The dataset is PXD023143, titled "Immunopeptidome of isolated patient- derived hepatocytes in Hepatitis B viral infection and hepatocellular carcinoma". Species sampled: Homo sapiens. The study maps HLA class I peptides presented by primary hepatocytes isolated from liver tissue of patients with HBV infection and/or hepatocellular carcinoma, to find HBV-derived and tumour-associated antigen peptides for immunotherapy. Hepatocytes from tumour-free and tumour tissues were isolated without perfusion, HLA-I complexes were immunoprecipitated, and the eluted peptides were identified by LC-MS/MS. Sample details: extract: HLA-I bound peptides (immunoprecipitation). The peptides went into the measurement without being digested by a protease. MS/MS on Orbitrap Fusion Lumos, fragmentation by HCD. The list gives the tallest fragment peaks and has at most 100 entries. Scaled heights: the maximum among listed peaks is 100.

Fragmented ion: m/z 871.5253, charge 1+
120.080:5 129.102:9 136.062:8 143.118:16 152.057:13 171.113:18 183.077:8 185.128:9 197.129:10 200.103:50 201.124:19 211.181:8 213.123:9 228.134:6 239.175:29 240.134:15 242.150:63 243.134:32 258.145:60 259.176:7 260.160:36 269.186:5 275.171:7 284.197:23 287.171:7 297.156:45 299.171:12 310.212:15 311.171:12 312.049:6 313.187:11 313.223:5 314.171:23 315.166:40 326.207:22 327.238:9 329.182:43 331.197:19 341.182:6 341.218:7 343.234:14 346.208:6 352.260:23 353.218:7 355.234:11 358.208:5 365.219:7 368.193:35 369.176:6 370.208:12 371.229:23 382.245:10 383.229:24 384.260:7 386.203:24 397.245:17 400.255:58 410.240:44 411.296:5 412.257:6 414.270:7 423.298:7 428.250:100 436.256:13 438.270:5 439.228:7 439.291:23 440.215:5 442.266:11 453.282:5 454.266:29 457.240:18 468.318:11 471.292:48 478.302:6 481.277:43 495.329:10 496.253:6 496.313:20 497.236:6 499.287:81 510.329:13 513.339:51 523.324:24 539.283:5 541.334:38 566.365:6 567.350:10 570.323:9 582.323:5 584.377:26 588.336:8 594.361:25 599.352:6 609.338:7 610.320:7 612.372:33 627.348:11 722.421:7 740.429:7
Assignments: 428.25 -> b5; 242.15 -> y2-H2O; 258.15 -> int. ISG; 400.26 -> a5; 513.34 -> a6; 410.24 -> b5-H2O; 329.18 -> int. SGLA; 541.33 -> b6; 260.16 -> y2; 612.37 -> b7; 584.38 -> a7; 594.36 -> b7-H2O; 523.32 -> b6-H2O; 371.23 -> b4; 284.20 -> b3; 331.20 -> y3; 171.11 -> b2; 143.12 -> a2; 240.13 -> int. ISG-H2O; 343.23 -> a4; 370.21 -> int. GLAQ; 313.19 -> y3-H2O; 570.32 -> y6-H2O; 588.34 -> y6; 740.43 -> b8; 722.42 -> b8-H2O; 353.22 -> b4-H2O
ID: GLISGLAQL - 99%
Modifications: none
Calculated mass: 870.5175 Da
Precursor error: +0.6 ppm
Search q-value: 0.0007
Protein match: Ferroportin (SLC40A1, Q9NP59)
Location: 373-381